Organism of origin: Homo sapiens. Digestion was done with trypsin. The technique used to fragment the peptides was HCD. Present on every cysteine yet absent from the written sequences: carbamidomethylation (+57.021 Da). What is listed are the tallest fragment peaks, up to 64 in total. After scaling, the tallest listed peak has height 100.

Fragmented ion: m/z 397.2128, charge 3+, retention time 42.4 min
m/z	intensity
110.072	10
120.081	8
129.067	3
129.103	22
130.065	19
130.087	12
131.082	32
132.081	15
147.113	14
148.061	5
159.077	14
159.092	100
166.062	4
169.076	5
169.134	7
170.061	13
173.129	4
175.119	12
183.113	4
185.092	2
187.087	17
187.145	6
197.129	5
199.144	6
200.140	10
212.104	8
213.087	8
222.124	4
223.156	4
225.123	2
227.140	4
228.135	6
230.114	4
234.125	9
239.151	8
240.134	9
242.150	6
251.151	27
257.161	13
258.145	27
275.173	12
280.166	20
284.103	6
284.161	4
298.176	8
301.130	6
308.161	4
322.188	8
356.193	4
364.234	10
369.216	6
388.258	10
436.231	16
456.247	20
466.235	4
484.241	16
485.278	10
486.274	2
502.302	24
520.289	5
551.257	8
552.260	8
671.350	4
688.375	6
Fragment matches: 147.113 [y1 +K], 275.173 [y2 +Q], 388.258 [y3 +I], 502.302 [y4 +N], 688.375 [y5 +W], 159.077 [b2 +SA], 129.103 [y1-H2O], 130.087 [y1-NH3], 257.161 [y2-H2O], 258.145 [y2-NH3], 485.278 [y4-NH3], 671.350 [y5-NH3], 484.241 [b5-H2O], 131.082 [a2], 356.193 [internal NIQ], 159.092 [immonium W]
Interpretation: SAETLWNIQK [confident, 99%]
Theoretical neutral mass: 1188.6139 Da
Share of listed intensity explained: 45%
Protein: L-lactate dehydrogenase C chain (LDHC, P07864)
Location: 319-328
Protein's organism: Homo sapiens
Residues whose order the peaks leave open: S1-A2, E3-L5